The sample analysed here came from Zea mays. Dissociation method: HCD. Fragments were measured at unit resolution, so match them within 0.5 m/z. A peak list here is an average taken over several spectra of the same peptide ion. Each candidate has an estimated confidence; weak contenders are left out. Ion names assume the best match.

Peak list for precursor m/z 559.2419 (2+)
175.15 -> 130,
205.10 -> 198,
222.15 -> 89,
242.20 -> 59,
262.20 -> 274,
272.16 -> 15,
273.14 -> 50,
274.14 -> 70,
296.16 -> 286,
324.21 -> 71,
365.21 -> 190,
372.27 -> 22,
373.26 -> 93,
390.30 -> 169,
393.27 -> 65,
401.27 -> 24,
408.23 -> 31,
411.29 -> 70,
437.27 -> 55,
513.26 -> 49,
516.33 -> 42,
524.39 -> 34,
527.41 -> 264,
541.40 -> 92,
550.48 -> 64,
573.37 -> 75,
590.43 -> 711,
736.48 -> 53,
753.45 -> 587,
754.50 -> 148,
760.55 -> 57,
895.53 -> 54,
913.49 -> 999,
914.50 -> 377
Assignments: 175.15 -> y1, 205.10 -> b2, 262.20 -> y2, 296.16 -> y5++, 365.21 -> b3, 372.27 -> y3-H2O, 373.26 -> y3-NH3, 390.30 -> y3, 550.48 -> prec-H2O++, 573.37 -> y5-NH3, 590.43 -> y5, 736.48 -> y6-NH3, 753.45 -> y6, 754.50 -> y6 iso1, 895.53 -> y7-H2O, 913.49 -> y7, 914.50 -> y7 iso1
Ranked matches: {"GM[+15.9949]C[+57.0215]YSLQSR": "99%"}
Modifications: oxidation on M2 and carbamidomethylation on C3; Elemental formula: C44H72N14O16S2; Cleavages seen: 6 of 8; Order taken from the database: G1-M2, S5-L6